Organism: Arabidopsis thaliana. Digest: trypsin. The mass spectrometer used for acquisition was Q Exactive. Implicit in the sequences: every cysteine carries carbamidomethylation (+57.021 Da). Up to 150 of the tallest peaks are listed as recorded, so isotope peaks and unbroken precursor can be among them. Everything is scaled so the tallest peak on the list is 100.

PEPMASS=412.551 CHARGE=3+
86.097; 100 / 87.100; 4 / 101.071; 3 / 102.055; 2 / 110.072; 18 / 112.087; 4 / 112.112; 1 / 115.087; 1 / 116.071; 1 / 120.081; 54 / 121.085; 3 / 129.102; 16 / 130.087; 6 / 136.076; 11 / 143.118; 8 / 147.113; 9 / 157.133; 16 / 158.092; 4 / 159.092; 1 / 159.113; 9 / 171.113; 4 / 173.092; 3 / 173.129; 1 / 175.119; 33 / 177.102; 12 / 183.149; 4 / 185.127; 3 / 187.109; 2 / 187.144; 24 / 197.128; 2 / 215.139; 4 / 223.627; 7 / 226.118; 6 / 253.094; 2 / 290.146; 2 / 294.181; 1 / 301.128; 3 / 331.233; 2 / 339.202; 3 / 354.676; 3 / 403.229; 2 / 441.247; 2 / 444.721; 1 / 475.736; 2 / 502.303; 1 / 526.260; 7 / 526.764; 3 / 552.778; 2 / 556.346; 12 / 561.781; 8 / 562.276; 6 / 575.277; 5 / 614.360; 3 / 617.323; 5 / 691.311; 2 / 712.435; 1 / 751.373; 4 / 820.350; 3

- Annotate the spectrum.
  175.119  y1+
290.146  y2+
223.627  y3++
354.676  y5++
475.736  y7++
526.260  y8++
561.781  y9++
185.127  b2+
158.092  y1-NH3+
691.311  y5-NH3+
820.350  y6-NH3+
552.778  y9-H2O++
157.133  a2+
173.092  int. AT
187.144  int. TL-CO
197.128  int. TL-H2O
215.139  int. TL
86.097  Imm-L/I
102.055  Imm-E
112.087  Imm-R-NH3
120.081  Imm-F
87.100  Imm-L/I 13C
121.085  Imm-F 13C
526.764  y8++ 13C

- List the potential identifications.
  IATLEFDRDR
Chance of being right: 99%

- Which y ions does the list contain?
  y1, y2, y3, y5, y7, y8 and y9.